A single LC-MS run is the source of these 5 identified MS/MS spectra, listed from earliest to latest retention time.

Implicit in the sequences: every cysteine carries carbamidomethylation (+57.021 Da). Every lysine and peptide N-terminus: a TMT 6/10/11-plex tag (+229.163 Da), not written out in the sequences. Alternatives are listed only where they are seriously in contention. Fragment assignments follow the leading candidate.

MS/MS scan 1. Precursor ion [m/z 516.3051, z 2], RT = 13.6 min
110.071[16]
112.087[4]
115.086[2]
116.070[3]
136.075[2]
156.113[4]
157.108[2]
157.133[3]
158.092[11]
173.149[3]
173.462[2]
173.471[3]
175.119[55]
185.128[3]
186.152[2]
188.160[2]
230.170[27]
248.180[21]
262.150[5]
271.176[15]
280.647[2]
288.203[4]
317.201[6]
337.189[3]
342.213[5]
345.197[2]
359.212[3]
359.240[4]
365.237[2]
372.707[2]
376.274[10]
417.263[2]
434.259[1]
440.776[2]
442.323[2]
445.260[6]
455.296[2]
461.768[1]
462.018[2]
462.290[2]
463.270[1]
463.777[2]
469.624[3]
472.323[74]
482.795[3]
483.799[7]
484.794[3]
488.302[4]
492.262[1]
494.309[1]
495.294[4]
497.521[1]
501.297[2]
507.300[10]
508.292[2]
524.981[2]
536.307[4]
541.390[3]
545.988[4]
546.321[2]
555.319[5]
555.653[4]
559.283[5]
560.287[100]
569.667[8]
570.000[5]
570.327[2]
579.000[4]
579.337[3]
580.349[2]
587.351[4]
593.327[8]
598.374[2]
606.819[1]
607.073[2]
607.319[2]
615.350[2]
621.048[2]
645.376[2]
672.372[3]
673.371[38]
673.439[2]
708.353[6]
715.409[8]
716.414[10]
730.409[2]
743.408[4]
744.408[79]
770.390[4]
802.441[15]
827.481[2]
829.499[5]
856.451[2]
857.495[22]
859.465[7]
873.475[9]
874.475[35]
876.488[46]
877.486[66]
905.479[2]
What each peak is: y1 +R 175.119 | y2 +L 288.203 | y3 +A 359.240 | y4 +L 472.323 | y5 +D 587.351 | y6 +Q 715.409 | b1 +S 317.201 | b2 +Q 445.260 | b3 +D 560.287 | b4 +L 673.371 | b5 +A 744.408 | b6 +L 857.495 | y1-H2O 157.108 | y1-NH3 158.092 | y2-NH3 271.176 | y3-NH3 342.213 | y4-NH3 455.296 | y5-NH3 570.327 | a2 417.263 | a4 645.376 | a5 716.414 | a6 829.499 | parent-H2O++ 507.300 | internal-LA-CO 157.133 | internal-LA 185.128 | imm. R-NH3 112.087 | tag ion 230.170
Proposed peptide: SQDLALR
Match confidence: near certain, 99%
Modified residues: only the fixed ones; Precursor neutral mass: 1030.596 Da; Residues whose order the peaks leave open: none

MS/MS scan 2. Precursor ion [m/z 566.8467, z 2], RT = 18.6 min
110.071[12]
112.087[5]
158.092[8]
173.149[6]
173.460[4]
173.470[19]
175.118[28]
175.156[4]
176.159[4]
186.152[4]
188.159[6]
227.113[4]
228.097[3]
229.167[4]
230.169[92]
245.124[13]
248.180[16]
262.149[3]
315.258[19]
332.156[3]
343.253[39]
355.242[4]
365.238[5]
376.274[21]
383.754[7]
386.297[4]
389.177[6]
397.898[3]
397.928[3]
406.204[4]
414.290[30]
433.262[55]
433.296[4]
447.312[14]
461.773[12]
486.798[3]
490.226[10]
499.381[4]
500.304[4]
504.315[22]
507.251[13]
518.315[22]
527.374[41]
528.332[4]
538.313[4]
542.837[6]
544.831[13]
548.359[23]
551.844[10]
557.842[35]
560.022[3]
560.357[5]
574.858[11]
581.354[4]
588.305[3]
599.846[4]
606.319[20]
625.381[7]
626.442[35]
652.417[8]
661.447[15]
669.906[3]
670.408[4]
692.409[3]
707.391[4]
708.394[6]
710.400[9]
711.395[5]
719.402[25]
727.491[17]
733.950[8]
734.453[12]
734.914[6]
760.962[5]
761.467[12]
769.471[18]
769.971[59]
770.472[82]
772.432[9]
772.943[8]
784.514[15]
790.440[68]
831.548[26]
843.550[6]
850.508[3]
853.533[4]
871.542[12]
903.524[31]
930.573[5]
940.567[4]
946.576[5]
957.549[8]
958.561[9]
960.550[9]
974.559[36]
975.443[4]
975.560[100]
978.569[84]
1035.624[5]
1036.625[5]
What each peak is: y1 +R 175.118 | y2 +S 262.149 | y4 +GS 406.204 | y5 +T 507.251 | y6 +V 606.319 | y7 +I 719.402 | y8 +A 790.440 | b1 +L 343.253 | b2 +A 414.290 | b3 +I 527.374 | b4 +V 626.442 | b5 +T 727.491 | b6 +G 784.514 | b7 +S 871.542 | y1-NH3 158.092 | y2-NH3 245.124 | y3-NH3 332.156 | y4-NH3 389.177 | y5-NH3 490.226 | y6-H2O 588.305 | y8-H2O 772.432 | b7-H2O 853.533 | b8-H2O 940.567 | a1 315.258 | a2 386.297 | a3 499.381 | a7 843.550 | parent-H2O++ 557.842 | imm. R-NH3 112.087 | tag ion 230.169
Proposed peptide: LAIVTGSSR
Match confidence: near certain, 99%
Modified residues: only the fixed ones; Precursor neutral mass: 1131.679 Da; Residues whose order the peaks leave open: none

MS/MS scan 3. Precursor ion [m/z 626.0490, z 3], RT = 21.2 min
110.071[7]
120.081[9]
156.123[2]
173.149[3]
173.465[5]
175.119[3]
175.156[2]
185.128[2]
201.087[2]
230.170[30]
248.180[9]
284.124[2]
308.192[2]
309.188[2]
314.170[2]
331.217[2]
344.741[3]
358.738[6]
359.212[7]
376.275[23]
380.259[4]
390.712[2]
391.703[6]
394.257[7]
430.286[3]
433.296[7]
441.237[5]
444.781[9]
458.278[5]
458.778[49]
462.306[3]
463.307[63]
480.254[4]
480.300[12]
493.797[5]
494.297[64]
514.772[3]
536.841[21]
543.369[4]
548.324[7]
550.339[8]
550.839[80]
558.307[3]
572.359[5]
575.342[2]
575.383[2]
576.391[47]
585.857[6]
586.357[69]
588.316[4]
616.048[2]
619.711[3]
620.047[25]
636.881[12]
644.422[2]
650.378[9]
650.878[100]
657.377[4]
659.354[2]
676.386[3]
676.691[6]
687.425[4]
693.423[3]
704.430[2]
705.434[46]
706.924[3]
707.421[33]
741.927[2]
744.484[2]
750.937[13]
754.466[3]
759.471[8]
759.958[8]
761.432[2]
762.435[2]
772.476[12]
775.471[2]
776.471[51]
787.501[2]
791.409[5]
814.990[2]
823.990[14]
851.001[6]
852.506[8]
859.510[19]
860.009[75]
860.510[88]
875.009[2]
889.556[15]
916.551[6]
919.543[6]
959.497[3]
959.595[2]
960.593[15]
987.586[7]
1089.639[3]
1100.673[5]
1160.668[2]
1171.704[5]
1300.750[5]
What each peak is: y1 +K 376.275 | y2 +S 463.307 | y3 +L 576.391 | y4 +E 705.434 | y5 +A 776.471 | y6 +L 889.556 | y7 +A 960.593 | y8 +E 1089.639 | y9 +A 1160.668 | y10++ +K 759.471 | b1 +E 359.212 | b2++ +K 358.738 | b3 +A 787.501 | b3++ 394.257 | b4 +E 916.551 | b4++ 458.778 | b5 +A 987.586 | b5++ 494.297 | b6 +L 1100.673 | b6++ 550.839 | b7 +A 1171.704 | b7++ 586.357 | b8 +E 1300.750 | b8++ 650.878 | b9++ +L 707.421 | b10++ +S 750.937 | y4-H2O 687.425 | b10-H2O++ 741.927 | a1 331.217 | a5 959.595 | parent-H2O+++ 620.047 | internal-AL 185.128 | internal-AE 201.087 | internal-EAL 314.170 | tag ion 230.170
Proposed peptide: EKAEALAELSK
Match confidence: near certain, 99%
Modified residues: only the fixed ones; Precursor neutral mass: 1875.125 Da; Residues whose order the peaks leave open: none

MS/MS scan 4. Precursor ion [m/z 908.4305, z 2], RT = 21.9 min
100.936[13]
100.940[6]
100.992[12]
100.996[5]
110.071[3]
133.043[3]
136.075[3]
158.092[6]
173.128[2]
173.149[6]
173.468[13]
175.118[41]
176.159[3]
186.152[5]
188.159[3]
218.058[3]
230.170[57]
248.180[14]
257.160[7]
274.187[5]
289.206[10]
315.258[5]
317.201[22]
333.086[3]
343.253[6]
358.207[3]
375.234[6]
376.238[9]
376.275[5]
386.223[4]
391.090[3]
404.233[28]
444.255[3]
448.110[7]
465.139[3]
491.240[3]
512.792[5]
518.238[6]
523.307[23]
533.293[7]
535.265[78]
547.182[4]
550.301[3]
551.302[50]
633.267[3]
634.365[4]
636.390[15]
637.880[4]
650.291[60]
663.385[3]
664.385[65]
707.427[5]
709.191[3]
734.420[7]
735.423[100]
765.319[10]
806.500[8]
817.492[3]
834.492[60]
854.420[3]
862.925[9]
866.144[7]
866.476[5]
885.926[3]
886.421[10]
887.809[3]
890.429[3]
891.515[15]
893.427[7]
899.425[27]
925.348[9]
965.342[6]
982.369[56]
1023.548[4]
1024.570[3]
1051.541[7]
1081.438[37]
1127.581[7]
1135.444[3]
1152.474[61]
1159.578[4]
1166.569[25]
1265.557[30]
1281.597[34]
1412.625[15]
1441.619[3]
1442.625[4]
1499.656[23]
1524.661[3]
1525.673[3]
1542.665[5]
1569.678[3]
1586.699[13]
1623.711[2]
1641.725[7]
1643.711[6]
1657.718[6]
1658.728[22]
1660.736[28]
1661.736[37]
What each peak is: y1 +R 175.118 | y2 +V 274.187 | y3 +T 375.234 | y4 +C 535.265 | y5 +D 650.291 | y6 +D 765.319 | y7 +C 925.348 | y8 +G 982.369 | y9 +V 1081.438 | y10 +A 1152.474 | y11 +L 1265.557 | y12 +F 1412.625 | y13 +S 1499.656 | b1 +S 317.201 | b2 +S 404.233 | b3 +F 551.302 | b4 +L 664.385 | b5 +A 735.423 | b6 +V 834.492 | b7 +G 891.515 | b8 +C 1051.541 | b9 +D 1166.569 | b10 +D 1281.597 | b11 +C 1441.619 | b12 +T 1542.665 | y1-NH3 158.092 | y2-NH3 257.160 | y3-NH3 358.207 | y4-NH3 518.238 | y5-NH3 633.267 | y8-NH3 965.342 | y10-NH3 1135.444 | b2-H2O 386.223 | b3-H2O 533.293 | b12-H2O 1524.661 | a1 289.206 | a2 376.238 | a3 523.307 | a4 636.390 | a5 707.427 | a6 806.500 | a8 1023.548 | parent-H2O++ 899.425 | internal-GC 218.058 | internal-GCD 333.086 | internal-CDD 391.090 | internal-GCDD 448.110 | imm. C(cam) 133.043 | tag ion 230.170 | b11 13C 1442.625 | b12-H2O 13C 1525.673
Proposed peptide: SSFLAVGCDDCTVR
Match confidence: near certain, 99%
Modified residues: only the fixed ones; Precursor neutral mass: 1814.846 Da; Residues whose order the peaks leave open: none

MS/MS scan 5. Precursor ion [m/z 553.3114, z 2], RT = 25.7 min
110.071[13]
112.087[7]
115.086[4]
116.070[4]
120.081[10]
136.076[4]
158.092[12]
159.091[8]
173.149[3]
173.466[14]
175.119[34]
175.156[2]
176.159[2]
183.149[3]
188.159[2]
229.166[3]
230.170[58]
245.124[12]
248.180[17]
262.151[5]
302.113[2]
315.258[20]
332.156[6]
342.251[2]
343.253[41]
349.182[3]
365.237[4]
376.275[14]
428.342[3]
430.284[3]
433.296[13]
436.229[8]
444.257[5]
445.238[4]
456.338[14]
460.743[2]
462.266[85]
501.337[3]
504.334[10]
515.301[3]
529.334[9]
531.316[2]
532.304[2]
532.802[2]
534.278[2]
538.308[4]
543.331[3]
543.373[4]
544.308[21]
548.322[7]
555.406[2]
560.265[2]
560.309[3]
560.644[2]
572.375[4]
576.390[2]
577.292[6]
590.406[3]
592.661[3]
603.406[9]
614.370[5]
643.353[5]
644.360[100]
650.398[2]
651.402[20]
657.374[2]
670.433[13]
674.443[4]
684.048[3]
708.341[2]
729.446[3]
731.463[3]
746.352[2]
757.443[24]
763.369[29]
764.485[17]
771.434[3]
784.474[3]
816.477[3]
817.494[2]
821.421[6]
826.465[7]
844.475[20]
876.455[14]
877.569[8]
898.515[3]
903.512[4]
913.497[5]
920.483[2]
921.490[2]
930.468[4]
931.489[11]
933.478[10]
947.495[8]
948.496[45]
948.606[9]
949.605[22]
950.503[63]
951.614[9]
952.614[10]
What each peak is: y1 +R 175.119 | y2 +S 262.151 | y3 +S 349.182 | y4 +L 462.266 | y5 +D 577.292 | y6 +W 763.369 | b1 +L 343.253 | b2 +W 529.334 | b3 +D 644.360 | b4 +L 757.443 | b5 +S 844.475 | y1-NH3 158.092 | y2-NH3 245.124 | y3-NH3 332.156 | y4-H2O 444.257 | y4-NH3 445.238 | y5-NH3 560.265 | y6-NH3 746.352 | b5-H2O 826.465 | b6-H2O 913.497 | a1 315.258 | a2 501.337 | a4 729.446 | a5 816.477 | parent-H2O++ 544.308 | internal-WD 302.113 | imm. R-NH3 112.087 | imm. W 159.091 | tag ion 230.170
Proposed peptide: LWDLSSR
Match confidence: near certain, 99%
Modified residues: only the fixed ones; Precursor neutral mass: 1104.608 Da; Residues whose order the peaks leave open: none

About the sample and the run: Sample from Thermochaetoides thermophila. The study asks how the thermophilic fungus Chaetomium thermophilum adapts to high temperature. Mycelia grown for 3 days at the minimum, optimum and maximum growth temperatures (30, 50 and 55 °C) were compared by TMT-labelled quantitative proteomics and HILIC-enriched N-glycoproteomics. Conditions of this sample: strain: CGMCC 3.17990; material: mycelium; medium: CCM medium; time: 3 days growth; temperature: 30, 50 and 55 °C mixed in one TMT set; fraction: 18. Protease for the digest: trypsin. For these measurements the instrument was Q Exactive Plus and fragmentation was done by HCD.